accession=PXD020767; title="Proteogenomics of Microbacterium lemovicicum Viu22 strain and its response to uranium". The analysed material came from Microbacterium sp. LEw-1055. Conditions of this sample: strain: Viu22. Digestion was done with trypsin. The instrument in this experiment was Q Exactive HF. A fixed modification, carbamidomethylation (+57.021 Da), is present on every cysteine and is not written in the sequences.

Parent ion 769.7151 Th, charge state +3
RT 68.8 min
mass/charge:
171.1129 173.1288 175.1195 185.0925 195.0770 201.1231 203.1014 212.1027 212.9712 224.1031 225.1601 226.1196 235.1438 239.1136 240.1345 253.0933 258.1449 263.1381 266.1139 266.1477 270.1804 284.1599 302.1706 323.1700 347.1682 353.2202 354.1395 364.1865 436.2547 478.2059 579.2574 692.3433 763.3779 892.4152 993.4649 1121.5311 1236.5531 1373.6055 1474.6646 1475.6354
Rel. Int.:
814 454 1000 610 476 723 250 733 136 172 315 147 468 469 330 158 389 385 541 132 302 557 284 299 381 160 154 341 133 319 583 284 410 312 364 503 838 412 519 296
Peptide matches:
  LGVTTVYVTHDQTEALTMGDR (prob. 99%)
Matched intensity: 79%
Measured neutral mass: 2306.123 Da
Order taken from the database: L1-G2, T4-V8, G19-D20
Labelled peaks:
171.1129  b2
173.1288  internal VT-CO
175.1195  y1
185.0925  internal TT-H2O
201.1231  internal VT
203.1014  internal TT
235.1438  internal VY-CO
239.1136  internal TH
240.1345  internal GVT-H2O
253.0933  internal HD
258.1449  internal GVT
263.1381  internal VY
270.1804  b3
284.1599  internal VTT-H2O
302.1706  internal VTT
347.1682  y3
353.2202  b4-H2O
354.1395  internal THD
364.1865  internal TVY
478.2059  y4
579.2574  y5
692.3433  y6
763.3779  y7
892.4152  y8
993.4649  y9
1121.5311  y10
1236.5531  y11
1373.6055  y12
1474.6646  y13